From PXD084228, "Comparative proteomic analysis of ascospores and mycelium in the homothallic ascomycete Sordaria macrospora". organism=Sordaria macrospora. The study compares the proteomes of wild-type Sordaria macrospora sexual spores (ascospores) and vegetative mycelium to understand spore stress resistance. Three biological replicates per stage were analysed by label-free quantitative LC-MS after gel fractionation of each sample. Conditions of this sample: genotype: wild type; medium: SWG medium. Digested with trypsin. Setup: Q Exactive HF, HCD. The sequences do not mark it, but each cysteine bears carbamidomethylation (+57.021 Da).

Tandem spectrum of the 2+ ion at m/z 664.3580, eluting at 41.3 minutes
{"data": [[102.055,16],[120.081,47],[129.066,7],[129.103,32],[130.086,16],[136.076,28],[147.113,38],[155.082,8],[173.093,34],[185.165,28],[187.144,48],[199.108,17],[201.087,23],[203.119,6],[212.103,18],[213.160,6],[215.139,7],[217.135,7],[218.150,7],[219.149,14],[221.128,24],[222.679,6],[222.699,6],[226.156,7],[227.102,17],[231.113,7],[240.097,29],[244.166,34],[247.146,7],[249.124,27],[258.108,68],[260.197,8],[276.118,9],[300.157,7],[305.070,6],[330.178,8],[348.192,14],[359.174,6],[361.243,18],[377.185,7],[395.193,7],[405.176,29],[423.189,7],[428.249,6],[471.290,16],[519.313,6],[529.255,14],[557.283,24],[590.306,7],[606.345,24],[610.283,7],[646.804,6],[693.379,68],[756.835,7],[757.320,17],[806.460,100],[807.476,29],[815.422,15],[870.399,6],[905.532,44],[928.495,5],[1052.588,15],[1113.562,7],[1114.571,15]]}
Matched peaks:
imm. F: 120.081
y1-H2O: 129.103
y1-NH3: 130.086
y1: 147.113
internal-AT-H2O: 155.082
internal-AT: 173.093
internal-VL-CO: 185.165
internal-TL-CO: 187.144
internal-VL: 213.160
internal-TL: 215.139
internal-FV-CO: 219.149
internal-TF-CO: 221.128
internal-TF-H2O: 231.113
internal-FV: 247.146
internal-TF: 249.124
b3-H2O: 258.108
y2: 260.197
b3: 276.118
internal-TFV-H2O: 330.178
internal-TFV: 348.192
y3: 361.243
a4: 395.193
b4-H2O: 405.176
b4: 423.189
y5: 519.313
y6: 606.345
y7: 693.379
y8: 806.460
y9: 905.532
y10: 1052.588
Assignment: SSTFVLSSSATLK
Probability correct: 99%
Alternatives: none close
Elemental formula: C58H98N14O21 | Bond coverage: 9 of 12 | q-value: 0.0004 | Protein: FAD/NAD(P)-binding domain-containing protein (SMACR_05687, A0A8S8ZW16) | Location: 446-458 | Precursor neutral mass: 1326.701 Da | Order not fixed by the main ion series: S1-T3, S9-A10